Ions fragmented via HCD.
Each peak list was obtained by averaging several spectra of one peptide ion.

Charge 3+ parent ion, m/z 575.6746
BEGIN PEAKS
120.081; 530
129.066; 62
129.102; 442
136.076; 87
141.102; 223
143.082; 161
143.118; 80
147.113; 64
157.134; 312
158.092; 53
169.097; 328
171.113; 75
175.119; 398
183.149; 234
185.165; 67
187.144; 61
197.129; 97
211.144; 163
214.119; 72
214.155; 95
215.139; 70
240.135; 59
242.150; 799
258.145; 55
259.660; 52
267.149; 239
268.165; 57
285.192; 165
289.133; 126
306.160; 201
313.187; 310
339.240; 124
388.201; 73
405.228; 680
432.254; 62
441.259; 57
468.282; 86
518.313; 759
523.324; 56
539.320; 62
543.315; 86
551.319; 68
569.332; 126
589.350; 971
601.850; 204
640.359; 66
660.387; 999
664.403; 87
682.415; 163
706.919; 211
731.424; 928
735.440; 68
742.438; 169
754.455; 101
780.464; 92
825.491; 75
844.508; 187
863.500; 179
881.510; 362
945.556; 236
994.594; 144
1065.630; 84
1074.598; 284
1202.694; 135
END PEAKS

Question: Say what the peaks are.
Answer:
- y1 +R, 175.12
- y2 +M, 306.16
- y3 +V, 405.23
- y4 +I, 518.31
- y4^2, 259.66
- y5 +A, 589.35
- y6 +A, 660.39
- y7 +A, 731.42
- y8 +L, 844.51
- y9 +T, 945.56
- y10 +E, 1074.60
- y11 +K, 1202.69
- y11^2, 601.85
- y13^2 +PI, 706.92
- y14^2 +A, 742.44
- b2 +AG, 129.07
- b3 +I, 242.15
- b4 +A, 313.19
- b6 +PI, 523.32
- b8 +KE, 780.46
- b9 +T, 881.51
- b9^2, 441.26
- b10 +L, 994.59
- b11 +A, 1065.63
- y1-NH3, 158.09
- y2-NH3, 289.13
- y3-NH3, 388.20
- b9-H2O, 863.50
- b9-H2O^2, 432.25
- a3, 214.16
- a4, 285.19
- int AP-CO, 141.10
- int AA, 143.08
- int GI-CO, 143.12
- int AP, 169.10
- int GI, 171.11
- int PI-CO, 183.15
- int TL-CO, 187.14
- int TL-H2O, 197.13
- int PI, 211.14
- int AAA, 214.12
- int TL, 215.14
- int KE-H2O, 240.14
- int KE, 258.15
- int PIK, 339.24
- int PIKE, 468.28
- int PIKET, 569.33
- int PIKETL, 682.42

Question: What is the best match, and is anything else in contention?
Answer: AGIAPIKETLAAAIVMR
Est. probability: 0.99